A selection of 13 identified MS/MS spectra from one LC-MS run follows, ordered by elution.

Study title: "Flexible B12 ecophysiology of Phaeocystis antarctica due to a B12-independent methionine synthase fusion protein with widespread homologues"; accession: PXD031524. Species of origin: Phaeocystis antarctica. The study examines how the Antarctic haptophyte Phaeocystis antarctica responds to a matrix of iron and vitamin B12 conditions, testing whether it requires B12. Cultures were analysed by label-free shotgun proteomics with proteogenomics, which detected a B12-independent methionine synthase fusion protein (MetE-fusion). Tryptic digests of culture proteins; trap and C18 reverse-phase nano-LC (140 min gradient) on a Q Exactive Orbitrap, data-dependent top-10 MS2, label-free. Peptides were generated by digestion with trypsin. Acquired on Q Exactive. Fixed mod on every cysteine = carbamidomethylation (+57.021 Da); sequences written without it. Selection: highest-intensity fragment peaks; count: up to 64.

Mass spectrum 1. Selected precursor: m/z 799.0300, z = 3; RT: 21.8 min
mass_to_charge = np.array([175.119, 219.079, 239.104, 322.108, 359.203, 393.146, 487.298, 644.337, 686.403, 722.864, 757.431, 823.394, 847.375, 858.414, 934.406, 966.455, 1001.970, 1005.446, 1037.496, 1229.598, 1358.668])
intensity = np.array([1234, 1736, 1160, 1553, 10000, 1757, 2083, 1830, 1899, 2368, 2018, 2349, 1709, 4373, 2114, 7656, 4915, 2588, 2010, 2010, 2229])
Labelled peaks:
ion	m/z
y1 +R	175.119
y3 +PS	359.203
y4 +K	487.298
y7 +GAA	686.403
y8 +A	757.431
y14 2+	722.864
y17 2+ +AEA	858.414
y19 2+ +SE	966.455
y20 2+ +A	1001.970
y21 2+ +A	1037.496
b3 +SSM[+15.9949]	322.108
b4 +A	393.146
M[+15.9949]A internal	219.079
Candidate: SSM[+15.9949]AASEAEASQSQQEAGAAKPSR (good)
Modified residues: oxidation on M3; Formula: C93H155N31O41S; Bond coverage: 10 of 23; Measured neutral mass: 2394.068 Da; Stretches of unproven order: S1-M3, S6-E7, A8-A10, S11-E16, G18-A20, P22-S23

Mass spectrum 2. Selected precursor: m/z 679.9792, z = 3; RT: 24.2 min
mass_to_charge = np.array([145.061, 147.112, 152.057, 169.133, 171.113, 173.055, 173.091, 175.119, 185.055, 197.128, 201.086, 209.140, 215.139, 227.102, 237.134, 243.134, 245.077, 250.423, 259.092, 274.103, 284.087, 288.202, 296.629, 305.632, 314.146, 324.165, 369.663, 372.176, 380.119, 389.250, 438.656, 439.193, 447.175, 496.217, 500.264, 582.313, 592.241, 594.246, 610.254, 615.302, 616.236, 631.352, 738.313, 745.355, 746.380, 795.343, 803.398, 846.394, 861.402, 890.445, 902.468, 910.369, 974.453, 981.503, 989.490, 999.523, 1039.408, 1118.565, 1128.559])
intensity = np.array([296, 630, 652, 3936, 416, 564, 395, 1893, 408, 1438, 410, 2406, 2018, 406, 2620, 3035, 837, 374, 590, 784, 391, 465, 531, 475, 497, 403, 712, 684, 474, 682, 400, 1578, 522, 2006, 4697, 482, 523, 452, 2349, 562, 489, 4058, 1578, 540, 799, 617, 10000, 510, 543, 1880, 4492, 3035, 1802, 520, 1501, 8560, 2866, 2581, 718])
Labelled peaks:
ion	m/z
y1 +R	175.119
y2 +I	288.202
y3 +T	389.250
y5 +NQ	631.352
y6 +D	746.380
y7 +G	803.398
y8 +V	902.468
y9 +P	999.523
y9 2+	500.264
y10 +E	1128.559
b2 +HV	237.134
b3 +S	324.165
b4 +D	439.193
b5 +G	496.217
b6 +N	610.254
b6 2+	305.632
b7 +Q	738.313
b7 2+	369.663
b8 +G	795.343
b9 +D	910.369
b10 +E	1039.408
y9-H2O	981.503
b6-H2O	592.241
b6-H2O 2+	296.629
b9-NH3 2+	447.175
a2	209.140
DG-CO internal	145.061
PV-CO internal	169.133
DG internal	173.055
PV internal	197.128
TI internal	215.139
EP internal	227.102
DE internal	245.077
Candidate: HVSDGNQGDEPVGDNQTIR (firm)
Modified residues: none; Formula: C81H128N28O34; Bond coverage: 16 of 18; Species: Phaeocystis antarctica; Measured neutral mass: 2036.916 Da; Stretches of unproven order: H1-V2, N15-Q16

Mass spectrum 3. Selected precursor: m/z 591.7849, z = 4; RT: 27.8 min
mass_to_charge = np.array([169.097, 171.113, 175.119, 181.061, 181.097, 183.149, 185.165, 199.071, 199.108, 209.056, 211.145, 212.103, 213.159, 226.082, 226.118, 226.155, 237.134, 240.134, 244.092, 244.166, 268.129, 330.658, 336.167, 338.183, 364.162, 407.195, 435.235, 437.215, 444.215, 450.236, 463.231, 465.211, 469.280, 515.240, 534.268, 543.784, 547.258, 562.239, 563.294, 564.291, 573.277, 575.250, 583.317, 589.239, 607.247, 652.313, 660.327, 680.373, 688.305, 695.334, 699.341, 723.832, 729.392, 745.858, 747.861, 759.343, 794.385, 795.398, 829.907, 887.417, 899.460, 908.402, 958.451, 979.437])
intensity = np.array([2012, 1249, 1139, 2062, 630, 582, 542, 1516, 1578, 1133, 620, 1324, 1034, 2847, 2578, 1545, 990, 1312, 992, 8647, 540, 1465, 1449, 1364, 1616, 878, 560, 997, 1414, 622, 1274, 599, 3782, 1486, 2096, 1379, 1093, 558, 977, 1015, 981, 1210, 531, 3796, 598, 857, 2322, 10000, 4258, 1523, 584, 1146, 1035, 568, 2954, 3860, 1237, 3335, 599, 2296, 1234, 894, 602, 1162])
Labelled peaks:
ion	m/z
y2 +PK	244.166
y4 +PQ	469.280
y5 +N	583.317
y6 +P	680.373
y7 +D	795.398
y9 2+ +YK	543.784
y12 2+ +STD	695.334
y13 2+ +T	745.858
y14 2+ +P	794.385
y15 2+ +A	829.907
b2 +EN	244.092
b5 +PEH	607.247
y2-H2O	226.155
b2-H2O	226.082
b5-H2O	589.239
b6-H2O	688.305
b7-H2O	759.343
AP internal	169.097
VA internal	171.113
PT-H2O internal	181.097
PT internal	199.108
NP internal	212.103
PQ internal	226.118
HV internal	237.134
PEH internal	364.162
DYK internal	407.195
EHVA internal	437.215
PEHV internal	463.231
PEHVA internal	534.268
Candidate: ENPEHVAPTSTDYKDPNPQPK (firm)
Modified residues: none; Formula: C102H154N28O37; Bond coverage: 12 of 20; Species: Phaeocystis antarctica; Measured neutral mass: 2363.110 Da; Stretches of unproven order: E1-N2, P3-H5, S10-D12, Y13-K14, P18-Q19, P20-K21

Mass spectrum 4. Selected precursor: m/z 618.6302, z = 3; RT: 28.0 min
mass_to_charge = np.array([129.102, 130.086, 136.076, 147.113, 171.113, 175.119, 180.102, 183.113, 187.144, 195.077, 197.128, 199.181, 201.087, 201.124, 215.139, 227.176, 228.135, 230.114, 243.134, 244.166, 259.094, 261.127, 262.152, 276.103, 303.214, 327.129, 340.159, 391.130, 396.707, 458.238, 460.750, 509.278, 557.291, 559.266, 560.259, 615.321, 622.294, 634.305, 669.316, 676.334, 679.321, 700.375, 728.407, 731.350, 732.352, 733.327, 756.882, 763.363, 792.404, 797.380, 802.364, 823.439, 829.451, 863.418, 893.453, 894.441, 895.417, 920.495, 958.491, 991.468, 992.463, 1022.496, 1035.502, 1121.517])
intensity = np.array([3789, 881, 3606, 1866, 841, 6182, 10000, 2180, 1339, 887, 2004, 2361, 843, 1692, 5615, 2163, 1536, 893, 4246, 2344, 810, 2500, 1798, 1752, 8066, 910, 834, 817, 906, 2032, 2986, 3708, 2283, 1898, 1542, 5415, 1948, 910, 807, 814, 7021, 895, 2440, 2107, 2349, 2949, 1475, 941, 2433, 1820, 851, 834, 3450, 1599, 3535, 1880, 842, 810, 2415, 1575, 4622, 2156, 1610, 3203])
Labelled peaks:
ion	m/z
y1 +R	175.119
y2 +K	303.214
y5 +GM[+15.9949]D	622.294
y6 +G	679.321
y6 2+	340.159
y7 +L	792.404
y7 2+	396.707
y8 +T	893.453
y9 +E	1022.496
y14 2+	797.380
b2 +IM[+15.9949]	261.127
b6	733.327
y6-CH4SO	615.321
y7-CH4SO	728.407
y8-CH4SO	829.451
y9-CH4SO	958.491
b2-CH4SO	197.128
b6-CH4SO	669.316
LGG internal	228.135
M[+15.9949]QD internal	391.130
Candidate: IM[+15.9949]QDTQVETLGGM[+15.9949]DKR (firm)
Modified residues: oxidation on M2 and oxidation on M13; Formula: C74H128N22O29S2; Bond coverage: 9 of 15; Species: Phaeocystis antarctica; Measured neutral mass: 1852.869 Da; Stretches of unproven order: I1-M2, Q3-Q6, G12-D14

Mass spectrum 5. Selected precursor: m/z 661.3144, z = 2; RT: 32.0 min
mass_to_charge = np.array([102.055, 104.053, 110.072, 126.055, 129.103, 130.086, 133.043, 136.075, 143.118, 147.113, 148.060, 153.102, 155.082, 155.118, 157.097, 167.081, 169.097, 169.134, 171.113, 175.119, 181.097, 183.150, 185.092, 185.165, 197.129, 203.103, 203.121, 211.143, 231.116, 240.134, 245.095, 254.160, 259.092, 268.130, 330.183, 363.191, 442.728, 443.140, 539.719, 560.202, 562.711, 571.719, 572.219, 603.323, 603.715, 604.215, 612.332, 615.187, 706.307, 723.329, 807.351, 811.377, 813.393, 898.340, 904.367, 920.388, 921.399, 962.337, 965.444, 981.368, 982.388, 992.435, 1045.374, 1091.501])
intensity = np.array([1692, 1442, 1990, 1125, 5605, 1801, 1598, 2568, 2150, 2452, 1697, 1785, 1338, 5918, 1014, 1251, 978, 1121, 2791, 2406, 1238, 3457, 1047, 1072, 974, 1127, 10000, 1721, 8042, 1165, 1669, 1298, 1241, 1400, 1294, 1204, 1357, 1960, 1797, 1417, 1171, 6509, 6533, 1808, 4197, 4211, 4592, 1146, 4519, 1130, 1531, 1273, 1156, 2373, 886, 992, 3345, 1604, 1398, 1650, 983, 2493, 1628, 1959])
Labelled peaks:
ion	m/z
y1 +K	147.113
y3 +TD	363.191
y6 +PMD	706.307
y7 +T	807.351
y8 +N	921.399
y9 +A	992.435
y10 +V	1091.501
b2 +VM	231.116
b3 +V	330.183
y1-H2O	129.103
y1-NH3	130.086
y8-NH3	904.367
a2	203.121
PMDTD internal	560.202
imm. M	104.053
Candidate: VMVANTPMDTDK (firm)
Modified residues: none; Formula: C54H92N14O20S2; Bond coverage: 7 of 11; Species: Phaeocystis antarctica; Measured neutral mass: 1320.614 Da; Stretches of unproven order: V1-M2, P7-D9, T10-D11

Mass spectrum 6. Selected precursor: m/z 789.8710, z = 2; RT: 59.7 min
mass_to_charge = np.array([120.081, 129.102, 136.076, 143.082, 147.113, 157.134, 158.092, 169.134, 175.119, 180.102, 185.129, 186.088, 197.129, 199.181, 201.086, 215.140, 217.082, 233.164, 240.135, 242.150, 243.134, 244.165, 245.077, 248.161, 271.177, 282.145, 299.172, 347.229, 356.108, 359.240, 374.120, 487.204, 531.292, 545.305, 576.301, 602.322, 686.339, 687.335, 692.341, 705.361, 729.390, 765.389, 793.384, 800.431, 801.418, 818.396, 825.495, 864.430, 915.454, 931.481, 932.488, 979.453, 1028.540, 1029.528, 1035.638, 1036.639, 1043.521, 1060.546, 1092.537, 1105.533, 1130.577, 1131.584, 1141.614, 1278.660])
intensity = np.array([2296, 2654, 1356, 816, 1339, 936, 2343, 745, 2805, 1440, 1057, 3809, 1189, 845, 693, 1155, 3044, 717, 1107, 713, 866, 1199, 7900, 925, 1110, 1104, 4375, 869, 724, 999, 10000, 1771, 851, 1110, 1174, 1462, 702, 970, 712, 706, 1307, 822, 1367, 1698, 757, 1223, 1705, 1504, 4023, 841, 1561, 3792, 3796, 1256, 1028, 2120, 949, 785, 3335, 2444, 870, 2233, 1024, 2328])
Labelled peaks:
ion	m/z
y1 +R	175.119
y3 +LA	359.240
y5 +GE	545.305
y6 +M[+15.9949]	692.341
y7 +T	793.384
y8 +A	864.430
y9 +D	979.453
y10 +I	1092.537
b2 +DE	245.077
b3 +E	374.120
b4 +I	487.204
y1-NH3	158.092
y7-CH4SO	729.390
y8-CH4SO	800.431
y9-CH4SO	915.454
y10-CH4SO	1028.540
b3-H2O	356.108
a2	217.082
Candidate: DEEIIDATM[+15.9949]GELAR (firm)
Modified residues: oxidation on M9; Formula: C64H107N17O27S; Bond coverage: 10 of 13; Species: Phaeocystis antarctica; Measured neutral mass: 1577.727 Da; Stretches of unproven order: D1-E2, G10-E11, L12-A13
Likely also present: NALFAQLNQGGDVTK, 2+, precursor 788.41. Ions: y1 147.113, b2 186.088, y2 248.161, b3 299.172, y3 347.229, y6 576.301, y8 818.396, y9 931.481, y11 1130.577

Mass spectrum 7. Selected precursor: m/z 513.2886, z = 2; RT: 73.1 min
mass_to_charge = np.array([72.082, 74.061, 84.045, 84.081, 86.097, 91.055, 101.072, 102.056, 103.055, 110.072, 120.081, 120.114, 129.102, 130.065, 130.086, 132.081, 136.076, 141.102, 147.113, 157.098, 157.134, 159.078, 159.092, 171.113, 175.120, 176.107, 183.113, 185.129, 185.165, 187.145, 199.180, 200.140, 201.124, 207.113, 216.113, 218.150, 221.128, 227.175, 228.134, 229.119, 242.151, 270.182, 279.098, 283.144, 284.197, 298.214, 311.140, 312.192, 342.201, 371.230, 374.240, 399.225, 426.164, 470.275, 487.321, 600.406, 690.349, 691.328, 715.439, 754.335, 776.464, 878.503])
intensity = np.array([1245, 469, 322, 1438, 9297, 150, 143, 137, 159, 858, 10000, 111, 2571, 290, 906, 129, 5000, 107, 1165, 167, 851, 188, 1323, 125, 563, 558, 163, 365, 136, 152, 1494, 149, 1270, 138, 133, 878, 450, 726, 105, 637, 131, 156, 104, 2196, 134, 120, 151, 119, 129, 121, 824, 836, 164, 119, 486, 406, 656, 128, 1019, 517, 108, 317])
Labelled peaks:
ion	m/z
y1 +K	147.113
y2 +A	218.150
y4 +GV	374.240
y5 +L	487.321
y6 +I	600.406
y7 +D	715.439
y8 +Y	878.503
b2 +FY	311.140
b3 +D	426.164
y1-H2O	129.102
y1-NH3	130.086
y2-H2O	200.140
y2-NH3	201.124
a2	283.144
GV internal	157.098
LG internal	171.113
IL-CO internal	199.180
IL internal	227.175
GVA internal	228.134
DI internal	229.119
LGV internal	270.182
YD internal	279.098
ILG internal	284.197
DIL internal	342.201
DILG internal	399.225
imm. V	72.082
imm. K-NH3	84.081
imm. L/I	86.097
imm. F	120.081
imm. Y	136.076
Candidate: FYDILGVAK (firm)
Modified residues: none; Formula: C50H76N10O13; Bond coverage: 7 of 8; Species: Phaeocystis antarctica; Measured neutral mass: 1024.563 Da; Stretches of unproven order: G6-V7

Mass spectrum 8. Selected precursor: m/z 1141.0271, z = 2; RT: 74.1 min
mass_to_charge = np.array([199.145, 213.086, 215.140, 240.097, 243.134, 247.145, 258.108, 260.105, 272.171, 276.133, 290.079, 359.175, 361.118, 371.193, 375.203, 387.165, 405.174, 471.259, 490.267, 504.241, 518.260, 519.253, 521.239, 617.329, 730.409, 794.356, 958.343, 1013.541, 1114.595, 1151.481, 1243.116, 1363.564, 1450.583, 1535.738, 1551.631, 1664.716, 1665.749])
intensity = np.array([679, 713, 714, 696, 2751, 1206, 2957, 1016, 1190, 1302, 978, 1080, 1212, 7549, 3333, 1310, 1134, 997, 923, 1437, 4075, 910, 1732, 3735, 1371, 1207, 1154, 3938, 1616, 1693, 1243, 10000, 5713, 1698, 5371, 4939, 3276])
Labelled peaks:
ion	m/z
y4	521.239
y6 +SW	794.356
y9 +NNE	1151.481
y11 +PD	1363.564
y12 +S	1450.583
y13 +T	1551.631
y14 +I	1664.716
b2 +IE	243.134
b3 +Q	371.193
b4 +F	518.260
b5 +V	617.329
b6 +I	730.409
a2	215.140
a4	490.267
PD internal	213.086
EQ-H2O internal	240.097
FV internal	247.145
EQ internal	258.108
MQ internal	260.105
QF internal	276.133
QFV internal	375.203
EQF-H2O internal	387.165
EQF internal	405.174
Candidate: IEQFVITSPDNNESWDMQK (firm)
Modified residues: none; Formula: C99H149N25O35S; Bond coverage: 10 of 18; Species: Phaeocystis antarctica; Measured neutral mass: 2280.040 Da; Stretches of unproven order: I1-E2, P9-D10, N11-E13, S14-W15, D16-K19

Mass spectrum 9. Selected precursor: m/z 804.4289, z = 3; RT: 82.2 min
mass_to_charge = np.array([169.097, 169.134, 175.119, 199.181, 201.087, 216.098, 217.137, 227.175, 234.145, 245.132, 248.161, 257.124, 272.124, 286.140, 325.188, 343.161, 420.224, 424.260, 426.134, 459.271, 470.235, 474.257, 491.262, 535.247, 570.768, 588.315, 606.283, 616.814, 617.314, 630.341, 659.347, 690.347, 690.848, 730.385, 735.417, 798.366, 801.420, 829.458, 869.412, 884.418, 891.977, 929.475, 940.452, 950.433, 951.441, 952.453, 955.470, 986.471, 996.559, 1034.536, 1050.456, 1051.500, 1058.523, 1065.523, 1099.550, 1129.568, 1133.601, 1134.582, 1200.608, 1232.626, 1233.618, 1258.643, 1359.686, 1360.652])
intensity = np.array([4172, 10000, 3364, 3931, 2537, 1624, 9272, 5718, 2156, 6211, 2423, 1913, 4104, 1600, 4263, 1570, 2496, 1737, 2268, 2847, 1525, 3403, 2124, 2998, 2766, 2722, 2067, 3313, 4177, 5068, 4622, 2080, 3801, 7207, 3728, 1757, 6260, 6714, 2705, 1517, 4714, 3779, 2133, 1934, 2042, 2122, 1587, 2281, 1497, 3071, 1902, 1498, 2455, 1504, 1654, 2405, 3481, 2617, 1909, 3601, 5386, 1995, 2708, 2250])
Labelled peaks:
ion	m/z
y2 +SK	234.145
y3 +W	420.224
y4 +A	491.262
y8	829.458
y12	1258.643
y13 +T	1359.686
y17 2+	891.977
y20 2+ +DGL	1034.536
b2 +LM	245.132
a2	217.137
VDG internal	272.124
DGL internal	286.140
PVQ internal	325.188
Candidate: LMVDGLPVQVTGEKDPGAIAWSK (good)
Modified residues: none; Formula: C108H175N27O33S; Bond coverage: 9 of 22; Species: Phaeocystis antarctica; Measured neutral mass: 2410.265 Da; Stretches of unproven order: L1-M2, D4-L6, P7-V10, G12-D15, P16-I19, S22-K23

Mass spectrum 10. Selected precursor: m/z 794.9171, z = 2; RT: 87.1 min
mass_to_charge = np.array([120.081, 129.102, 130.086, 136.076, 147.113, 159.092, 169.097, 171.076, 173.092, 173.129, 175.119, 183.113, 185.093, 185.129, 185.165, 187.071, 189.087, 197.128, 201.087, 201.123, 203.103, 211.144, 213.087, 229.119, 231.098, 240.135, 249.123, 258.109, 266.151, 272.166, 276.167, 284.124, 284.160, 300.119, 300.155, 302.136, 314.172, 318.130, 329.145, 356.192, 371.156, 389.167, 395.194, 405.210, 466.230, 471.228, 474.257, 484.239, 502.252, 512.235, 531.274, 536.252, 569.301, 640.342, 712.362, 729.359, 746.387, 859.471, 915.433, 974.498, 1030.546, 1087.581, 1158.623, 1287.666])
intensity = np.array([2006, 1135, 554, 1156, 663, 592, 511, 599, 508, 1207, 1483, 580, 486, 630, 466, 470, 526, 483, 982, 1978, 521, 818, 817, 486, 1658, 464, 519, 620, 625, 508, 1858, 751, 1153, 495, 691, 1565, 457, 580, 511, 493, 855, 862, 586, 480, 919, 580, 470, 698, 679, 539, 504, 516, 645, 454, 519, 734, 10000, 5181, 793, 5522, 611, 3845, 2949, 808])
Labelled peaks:
ion	m/z
y1 +K	147.113
y10	1030.546
b2 +SI	201.123
b3 +A	272.166
y1-H2O	129.102
y1-NH3	130.086
b2-H2O	183.113
a2	173.129
imm. W	159.092
Candidate: SIATWDADAVLLDAK (good)
Modified residues: none; Formula: C71H113N17O24; Bond coverage: 4 of 14; Species: Phaeocystis antarctica; Measured neutral mass: 1587.820 Da; Stretches of unproven order: S1-I2, T4-W5, D6-A14

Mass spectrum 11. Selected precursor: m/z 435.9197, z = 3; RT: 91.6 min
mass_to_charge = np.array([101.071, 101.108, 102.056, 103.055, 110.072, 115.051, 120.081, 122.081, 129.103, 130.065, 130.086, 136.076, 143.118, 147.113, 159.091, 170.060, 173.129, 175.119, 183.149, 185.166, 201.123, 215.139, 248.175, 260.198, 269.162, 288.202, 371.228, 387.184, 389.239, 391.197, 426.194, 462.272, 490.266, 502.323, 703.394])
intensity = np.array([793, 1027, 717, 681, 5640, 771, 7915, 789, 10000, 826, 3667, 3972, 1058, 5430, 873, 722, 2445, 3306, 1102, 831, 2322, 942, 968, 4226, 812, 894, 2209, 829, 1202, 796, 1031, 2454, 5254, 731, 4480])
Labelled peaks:
ion	m/z
y1 +K	147.113
y2 +L	260.198
y3 +E	389.239
y4 +I	502.323
y7 +GGS	703.394
b3 +KFD	391.197
b4 +V	490.266
y1-H2O	129.103
y1-NH3	130.086
y3-H2O	371.228
a1	101.108
a2	248.175
a4	462.272
GG internal	115.051
SI-CO internal	173.129
SI internal	201.123
GSIE internal	387.184
imm. E	102.056
imm. F	120.081
Candidate: KFDVLGGSIELK (firm)
Modified residues: none; Formula: C60H100N14O18; Bond coverage: 7 of 11; Species: Phaeocystis antarctica; Measured neutral mass: 1304.737 Da; Stretches of unproven order: K1-D3, G6-S8

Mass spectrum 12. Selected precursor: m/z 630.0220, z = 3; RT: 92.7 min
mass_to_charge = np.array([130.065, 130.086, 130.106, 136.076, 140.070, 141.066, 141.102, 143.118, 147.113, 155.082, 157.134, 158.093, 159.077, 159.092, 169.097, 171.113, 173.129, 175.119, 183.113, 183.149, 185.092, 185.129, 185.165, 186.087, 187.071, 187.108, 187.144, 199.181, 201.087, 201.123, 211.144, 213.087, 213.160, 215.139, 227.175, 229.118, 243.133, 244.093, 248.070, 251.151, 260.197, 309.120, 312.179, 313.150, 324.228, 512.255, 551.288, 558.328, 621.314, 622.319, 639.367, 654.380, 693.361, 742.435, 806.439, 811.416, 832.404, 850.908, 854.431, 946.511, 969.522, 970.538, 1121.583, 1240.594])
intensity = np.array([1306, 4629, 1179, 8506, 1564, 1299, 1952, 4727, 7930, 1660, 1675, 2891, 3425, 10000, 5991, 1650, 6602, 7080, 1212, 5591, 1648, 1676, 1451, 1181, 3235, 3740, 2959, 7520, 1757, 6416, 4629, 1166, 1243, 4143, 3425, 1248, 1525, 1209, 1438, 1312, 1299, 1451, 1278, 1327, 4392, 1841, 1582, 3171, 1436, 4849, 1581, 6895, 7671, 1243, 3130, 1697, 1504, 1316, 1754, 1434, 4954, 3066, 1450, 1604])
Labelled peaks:
ion	m/z
y1 +K	147.113
y4 +EM[+15.9949]K	551.288
y5 +A	622.319
y6 +A	693.361
y7 +L	806.439
y10 +SDL	1121.583
b6	654.380
b9 +ISD	969.522
y1-NH3	130.086
b3-H2O	313.150
PIL internal	324.228
PILISD internal	639.367
Candidate: DSKPILISDLLAAEM[+15.9949]KK (firm)
Modified residues: oxidation on M15; Formula: C83H146N20O27S; Bond coverage: 8 of 16; Species: Phaeocystis antarctica; Measured neutral mass: 1887.044 Da; Stretches of unproven order: D1-L6, S8-D9, E14-K16

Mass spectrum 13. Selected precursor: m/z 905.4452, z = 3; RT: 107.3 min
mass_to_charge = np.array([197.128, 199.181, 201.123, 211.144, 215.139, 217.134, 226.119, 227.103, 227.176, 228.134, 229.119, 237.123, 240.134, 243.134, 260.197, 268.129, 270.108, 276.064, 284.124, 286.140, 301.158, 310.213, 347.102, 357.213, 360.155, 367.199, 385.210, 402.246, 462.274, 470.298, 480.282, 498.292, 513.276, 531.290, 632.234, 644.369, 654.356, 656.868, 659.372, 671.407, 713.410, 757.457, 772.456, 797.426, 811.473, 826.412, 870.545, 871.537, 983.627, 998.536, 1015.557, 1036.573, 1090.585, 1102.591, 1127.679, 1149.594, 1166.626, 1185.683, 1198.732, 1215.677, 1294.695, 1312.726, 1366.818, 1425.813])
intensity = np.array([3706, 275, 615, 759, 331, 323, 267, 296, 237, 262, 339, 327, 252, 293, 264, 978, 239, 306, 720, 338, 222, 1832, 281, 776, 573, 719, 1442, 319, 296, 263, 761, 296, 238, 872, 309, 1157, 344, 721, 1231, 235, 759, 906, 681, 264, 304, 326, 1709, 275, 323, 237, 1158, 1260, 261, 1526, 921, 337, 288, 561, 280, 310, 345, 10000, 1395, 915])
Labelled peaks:
ion	m/z
y3 +NLR	402.246
y4 +E	531.290
y5 +L	644.369
y6 +L	757.457
y7 +I	870.545
y8 +I	983.627
y10 +GS	1127.679
y11 +A	1198.732
y13 +PA	1366.818
b2 +DC	276.064
b6	632.234
y4-H2O	513.276
Candidate: DCVGAEVEAACADPAAGSIILLENLR (good)
Modified residues: only the fixed ones; Formula: C113H188N32O41S2; Bond coverage: 11 of 25; Measured neutral mass: 2713.314 Da; Stretches of unproven order: D1-C2, V3-E6, V7-D13, P14-A15, G17-S18, N24-R26
Likely also present: STPVLPLSGWIGDNLLK, 2+, precursor 905.51. Ions: y2 260.197, b3 286.140, b4 385.210, b5 498.292, y6 659.372, y7 772.456, y9 1015.557, y10 1102.591, y11 1215.677, y12 1312.726, y13 1425.813